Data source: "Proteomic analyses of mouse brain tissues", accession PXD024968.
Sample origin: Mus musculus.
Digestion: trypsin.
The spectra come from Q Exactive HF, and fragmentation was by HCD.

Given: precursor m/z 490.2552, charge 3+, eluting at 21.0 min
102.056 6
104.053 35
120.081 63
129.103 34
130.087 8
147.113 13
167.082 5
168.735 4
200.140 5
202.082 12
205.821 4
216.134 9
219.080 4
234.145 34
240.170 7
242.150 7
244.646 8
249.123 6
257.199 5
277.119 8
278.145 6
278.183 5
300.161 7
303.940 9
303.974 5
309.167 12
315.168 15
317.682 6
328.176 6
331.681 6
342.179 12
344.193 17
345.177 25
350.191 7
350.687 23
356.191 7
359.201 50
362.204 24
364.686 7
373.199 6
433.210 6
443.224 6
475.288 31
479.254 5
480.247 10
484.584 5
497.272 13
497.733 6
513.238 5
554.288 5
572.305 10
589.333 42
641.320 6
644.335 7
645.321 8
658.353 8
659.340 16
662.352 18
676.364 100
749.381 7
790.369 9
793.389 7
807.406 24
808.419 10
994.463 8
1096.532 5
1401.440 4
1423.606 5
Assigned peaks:
* 147.113 = y1
* 234.145 = y2
* 362.204 = y3
* 475.288 = y4
* 589.333 = y5
* 676.364 = y6
* 807.406 = y7
* 257.199 = b2
* 129.103 = b2 2+
* 662.352 = b5
* 331.681 = b5 2+
* 793.389 = b6
* 994.463 = b8
* 497.733 = b8 2+
* 130.087 = y1-NH3
* 216.134 = y2-H2O
* 344.193 = y3-H2O
* 345.177 = y3-NH3
* 572.305 = y5-NH3
* 658.353 = y6-H2O
* 659.340 = y6-NH3
* 240.170 = b2-NH3
* 644.335 = b5-H2O
* 645.321 = b5-NH3
* 484.584 = prec-NH3 3+
* 202.082 = int(SN)
* 219.080 = int(MS)
* 242.150 = int(LQ)
* 249.123 = int(EF-CO)
* 277.119 = int(EF)
* 315.168 = int(SNL)
* 356.191 = int(NLQ)
* 443.224 = int(SNLQ)
* 102.056 = immonium E
* 104.053 = immonium M
* 120.081 = immonium F
Likeliest peptide: KKEFEMSNLQSK - firm, 99%
Calculated monoisotopic mass: 1467.7392 Da | Precursor mass error: +3.1 ppm | Backbone bonds with an ion: 8 of 11 | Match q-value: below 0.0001 | Neutral mass: 1467.744 Da | Residues the ladder does not order: E3-E5